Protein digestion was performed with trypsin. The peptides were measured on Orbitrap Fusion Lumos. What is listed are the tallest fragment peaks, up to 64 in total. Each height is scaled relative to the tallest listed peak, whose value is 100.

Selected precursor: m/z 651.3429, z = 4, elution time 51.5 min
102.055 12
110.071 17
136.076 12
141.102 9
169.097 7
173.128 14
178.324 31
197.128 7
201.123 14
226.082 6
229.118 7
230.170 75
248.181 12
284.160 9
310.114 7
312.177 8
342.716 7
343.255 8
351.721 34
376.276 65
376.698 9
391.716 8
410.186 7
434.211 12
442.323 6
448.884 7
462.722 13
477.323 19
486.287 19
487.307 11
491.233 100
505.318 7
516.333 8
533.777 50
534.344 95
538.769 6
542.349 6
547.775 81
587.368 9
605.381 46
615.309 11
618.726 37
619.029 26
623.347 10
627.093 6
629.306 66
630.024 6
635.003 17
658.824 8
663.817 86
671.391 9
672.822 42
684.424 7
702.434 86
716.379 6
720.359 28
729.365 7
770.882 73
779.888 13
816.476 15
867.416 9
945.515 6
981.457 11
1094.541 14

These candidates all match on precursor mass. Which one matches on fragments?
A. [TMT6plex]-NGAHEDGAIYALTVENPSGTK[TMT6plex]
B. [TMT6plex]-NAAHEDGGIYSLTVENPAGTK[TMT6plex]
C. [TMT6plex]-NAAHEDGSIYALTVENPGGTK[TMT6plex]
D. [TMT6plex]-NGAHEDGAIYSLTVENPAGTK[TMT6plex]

Answer: B ([TMT6plex]-NAAHEDGGIYSLTVENPAGTK[TMT6plex]). Looking at matched b and y ions, we get 8 for A, 23 for B, 11 for C and 16 for D.

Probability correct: 99%
Peak annotations:
* 376.276 = y1
* 477.323 = y2
* 534.344 = y3
* 605.381 = y4
* 702.434 = y5
* 351.721 = y5^2+
* 816.476 = y6
* 945.515 = y7
* 486.287 = b3
* 623.347 = b4
* 312.177 = b4^2+
* 376.698 = b5^2+
* 867.416 = b6
* 434.211 = b6^2+
* 462.722 = b7^2+
* 981.457 = b8
* 491.233 = b8^2+
* 1094.541 = b9
* 547.775 = b9^2+
* 629.306 = b10^2+
* 672.822 = b11^2+
* 729.365 = b12^2+
* 779.888 = b13^2+
* 516.333 = y3-H2O
* 587.368 = y4-H2O
* 684.424 = y5-H2O
* 342.716 = y5-H2O^2+
* 538.769 = b9-H2O^2+
* 663.817 = b11-H2O^2+
* 720.359 = b12-H2O^2+
* 770.882 = b13-H2O^2+
* 141.102 = internal PA-CO
* 169.097 = internal PA
* 173.128 = internal SL-CO
* 201.123 = internal SL
* 229.118 = internal VE
* 102.055 = imm(E)
* 110.071 = imm(H)
* 136.076 = imm(Y)
* 230.170 = whole tag